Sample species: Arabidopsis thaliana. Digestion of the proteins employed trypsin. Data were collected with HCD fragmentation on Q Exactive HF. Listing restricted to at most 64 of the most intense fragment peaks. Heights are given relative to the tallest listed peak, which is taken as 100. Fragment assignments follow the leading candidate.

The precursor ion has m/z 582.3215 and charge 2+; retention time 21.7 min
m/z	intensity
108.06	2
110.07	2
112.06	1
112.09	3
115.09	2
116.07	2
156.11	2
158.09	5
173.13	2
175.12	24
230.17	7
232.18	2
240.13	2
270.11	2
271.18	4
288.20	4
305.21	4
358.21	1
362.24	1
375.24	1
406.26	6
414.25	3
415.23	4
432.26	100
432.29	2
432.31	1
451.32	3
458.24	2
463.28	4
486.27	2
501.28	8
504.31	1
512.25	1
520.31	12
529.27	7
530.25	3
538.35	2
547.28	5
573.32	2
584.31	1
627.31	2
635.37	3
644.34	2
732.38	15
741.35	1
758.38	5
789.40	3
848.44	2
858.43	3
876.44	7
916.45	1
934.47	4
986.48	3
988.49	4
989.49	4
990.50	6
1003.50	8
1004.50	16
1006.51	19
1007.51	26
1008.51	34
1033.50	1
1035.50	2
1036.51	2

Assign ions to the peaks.
  175.12 y1 +R
  288.20 y2 +I
  375.24 y3 +S
  432.26 y4 +G
  547.28 y5 +N[Deamidated]
  644.34 y6 +P
  758.38 y8 +GG
  406.26 b1 +[TMTpro]-T
  463.28 b2 +G
  520.31 b3 +G
  732.38 b5 +PN[Deamidated]
  789.40 b6 +G
  876.44 b7 +S
  158.09 y1-NH3
  271.18 y2-NH3
  358.21 y3-NH3
  414.25 y4-H2O
  415.23 y4-NH3
  529.27 y5-H2O
  530.25 y5-NH3
  627.31 y6-NH3
  741.35 y8-NH3
  858.43 b7-H2O
  848.44 a7
  573.32 parent-H2O²⁺
  270.11 int(GPN[Deamidated])
  112.09 immonium R-NH3
  305.21 whole tag

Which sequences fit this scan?
1. [TMTpro]-TGGPN[Deamidated]GSIR (high)

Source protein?
L-ascorbate peroxidase 3 (APX3, Q42564), residues 51 to 59; the same sequence is also encoded elsewhere (other genes: 1).

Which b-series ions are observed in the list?
b1, b2, b3, b5, b6 and b7.

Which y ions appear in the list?
y1, y2, y3, y4, y5, y6 and y8.